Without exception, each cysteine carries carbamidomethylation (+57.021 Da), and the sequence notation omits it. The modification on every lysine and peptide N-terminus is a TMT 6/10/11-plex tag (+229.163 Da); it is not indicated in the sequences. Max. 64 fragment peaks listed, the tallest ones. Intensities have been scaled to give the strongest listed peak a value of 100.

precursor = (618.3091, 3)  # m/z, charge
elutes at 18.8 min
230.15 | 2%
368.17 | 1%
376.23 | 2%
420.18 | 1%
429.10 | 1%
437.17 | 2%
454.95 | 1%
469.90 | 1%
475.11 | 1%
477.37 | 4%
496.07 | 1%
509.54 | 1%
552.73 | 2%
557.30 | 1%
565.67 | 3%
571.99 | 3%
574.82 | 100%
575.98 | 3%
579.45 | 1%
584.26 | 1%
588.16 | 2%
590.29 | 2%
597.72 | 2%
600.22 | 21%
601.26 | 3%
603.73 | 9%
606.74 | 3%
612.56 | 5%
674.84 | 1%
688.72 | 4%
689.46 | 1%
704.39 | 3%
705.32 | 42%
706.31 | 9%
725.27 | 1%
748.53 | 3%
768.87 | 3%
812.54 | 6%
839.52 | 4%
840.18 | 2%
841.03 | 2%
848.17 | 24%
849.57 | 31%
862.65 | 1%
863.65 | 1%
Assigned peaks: nothing assigned
Peptide call: none found
Neutral mass: 1851.905 Da

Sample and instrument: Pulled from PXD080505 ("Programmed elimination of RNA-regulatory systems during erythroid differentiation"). The study covers Homo sapiens and Mus musculus. Conditions of this sample: material: sorted blood reticulocytes; method: TMT multiplexed, SPS-MS3 with FAIMS; fraction: BPRP fraction 11. For digestion, trypsin was used. These are CID spectra. MS2 resolution: low (0.5 m/z tolerance).